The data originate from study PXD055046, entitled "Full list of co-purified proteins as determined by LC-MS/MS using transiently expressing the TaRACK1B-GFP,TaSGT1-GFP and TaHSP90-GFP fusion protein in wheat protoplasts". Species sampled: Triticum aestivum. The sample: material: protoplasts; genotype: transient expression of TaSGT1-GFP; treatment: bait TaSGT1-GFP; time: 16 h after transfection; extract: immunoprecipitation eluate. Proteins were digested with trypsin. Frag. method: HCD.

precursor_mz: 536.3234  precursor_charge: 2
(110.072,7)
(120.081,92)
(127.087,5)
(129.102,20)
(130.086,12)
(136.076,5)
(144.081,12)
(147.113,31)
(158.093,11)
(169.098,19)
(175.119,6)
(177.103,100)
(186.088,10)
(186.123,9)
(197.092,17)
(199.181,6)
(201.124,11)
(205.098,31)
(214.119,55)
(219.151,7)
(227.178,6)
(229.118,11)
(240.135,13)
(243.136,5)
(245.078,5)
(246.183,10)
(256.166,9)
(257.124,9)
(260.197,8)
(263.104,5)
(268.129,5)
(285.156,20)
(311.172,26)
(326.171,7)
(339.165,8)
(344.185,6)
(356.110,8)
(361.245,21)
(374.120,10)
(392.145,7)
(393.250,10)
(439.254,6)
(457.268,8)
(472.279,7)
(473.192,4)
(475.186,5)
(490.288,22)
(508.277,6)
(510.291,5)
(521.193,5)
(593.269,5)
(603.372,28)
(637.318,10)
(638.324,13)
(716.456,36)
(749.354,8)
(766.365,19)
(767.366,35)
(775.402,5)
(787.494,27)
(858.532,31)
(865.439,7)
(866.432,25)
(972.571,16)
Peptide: VNAALIETLK
Estimated probability: 99%
Modifications: none | Formula: C48H86N12O15 | Calculated mass: 1070.6336 Da | Matched intensity: 41% | Bond coverage: 9 of 9 | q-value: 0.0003 | Precursor neutral mass: 1070.632 Da
Labelled peaks: y1 at 147.113; y2 at 260.197; y3 at 361.245; y4 at 490.288; y5 at 603.372; y6 at 716.456; y7 at 787.494; y8 at 858.532; y9 at 972.571; b2 at 214.119; b3 at 285.156; y1-18 at 129.102; y1-17 at 130.086; y4-18 at 472.279; b2-17 at 197.092; b3-17 at 268.129; b4-17 at 339.165; a2 at 186.123; int(AAL) at 256.166; int(NAA) at 257.124; int(IET-18) at 326.171; int(IET) at 344.185; int(LIET) at 457.268
Apparently also in the isolation window: GFVEEDFVK (2+), giving b2 at 205.098; y2 at 246.183; y3 at 393.250; y4 at 508.277; y5 at 637.318; y6 at 766.365